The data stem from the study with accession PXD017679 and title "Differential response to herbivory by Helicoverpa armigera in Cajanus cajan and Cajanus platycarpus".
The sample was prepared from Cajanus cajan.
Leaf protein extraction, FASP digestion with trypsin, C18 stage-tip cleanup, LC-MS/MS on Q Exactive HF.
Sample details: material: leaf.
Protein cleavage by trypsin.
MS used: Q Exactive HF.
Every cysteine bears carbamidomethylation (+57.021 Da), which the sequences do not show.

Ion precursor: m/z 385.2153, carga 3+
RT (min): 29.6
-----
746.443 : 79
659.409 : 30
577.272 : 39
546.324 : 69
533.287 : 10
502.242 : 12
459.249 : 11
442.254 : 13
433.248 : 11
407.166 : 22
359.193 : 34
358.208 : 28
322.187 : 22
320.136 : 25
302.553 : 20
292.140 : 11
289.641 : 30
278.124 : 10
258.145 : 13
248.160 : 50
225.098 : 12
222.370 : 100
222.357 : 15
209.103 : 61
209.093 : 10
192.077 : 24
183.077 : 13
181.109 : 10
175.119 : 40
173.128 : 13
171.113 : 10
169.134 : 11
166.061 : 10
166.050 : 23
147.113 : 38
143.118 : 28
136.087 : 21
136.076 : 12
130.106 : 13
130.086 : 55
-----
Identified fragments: 147.113 = y1 | 248.160 = y2 | 546.324 = y5 | 659.409 = y6 | 746.443 = y7 | 442.254 = y8^2 | 130.086 = y1-NH3 | 358.208 = y3-H2O | 359.193 = y3-NH3 | 433.248 = y8-H2O^2 | 533.287 = y10-NH3^2 | 183.077 = b2-NH3 | 143.118 = int(LG-CO) | 171.113 = int(LG) | 181.109 = int(AH-CO) | 209.103 = int(AH) | 225.098 = int(HS) | 258.145 = int(SLG)
Shortlist:
1) AQAHSLGLQTK | secure, 99%
Mods: none
Elemental formula: C49H84N16O16
Calculated monoisotopic mass: 1152.6251 Da
Precursor mass error: -0.9 ppm
Intensity explained: 53%
Bond coverage: 6 of 10
Protein match: N-acyl-aliphatic-L-amino acid amidohydrolase (KK1_035482, A0A151RKU0)
Taxon: Cajanus cajan
Neutral mass: 1152.624 Da
Residues whose order the peaks leave open: A1-A3, G7-Q9